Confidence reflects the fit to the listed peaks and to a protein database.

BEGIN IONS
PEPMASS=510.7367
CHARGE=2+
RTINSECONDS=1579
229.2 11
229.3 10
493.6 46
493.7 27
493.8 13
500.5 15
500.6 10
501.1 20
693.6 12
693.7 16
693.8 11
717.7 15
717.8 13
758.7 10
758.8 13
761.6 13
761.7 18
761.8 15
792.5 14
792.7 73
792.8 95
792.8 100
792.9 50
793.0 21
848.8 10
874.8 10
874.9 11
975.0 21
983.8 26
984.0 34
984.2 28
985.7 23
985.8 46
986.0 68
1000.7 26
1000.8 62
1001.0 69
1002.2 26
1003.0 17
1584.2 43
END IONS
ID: VEC[+57.0215]EQDIK
Probability correct: 90%
Alternatives: nothing close
Mods: carbamidomethylation on C3
Theoretical neutral mass: 1019.4594 Da
Precursor error: -0.5 ppm
Bonds covered: 3 of 7
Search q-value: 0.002
Protein match: Proline--tRNA ligase (proS, Q6MTR9)
Precursor neutral mass: 1019.459 Da
Order taken from the database: V1-E2, C3-D6
Annotation: 229.2: b2 | 500.5: b4-H2O | 761.7: b6 | 792.8: y6 | 874.9: b7

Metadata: The study's record names Mycoplasmoides genitalium G37 and Mycoplasma mycoides subsp. capri str. GM12. Sample details: strain: JCVI-Syn3A; material: membrane-enriched cell fraction; genotype: synthetic minimal genome; medium: SP4 medium with 3 mg/mL maltose; time: stationary phase; extract: trypsin/Lys-C digest, C18 cleanup. The enzyme used for digestion was trypsin. These spectra were measured on LTQ Orbitrap Velos Pro. Expect fragment mass errors of up to 0.5 m/z.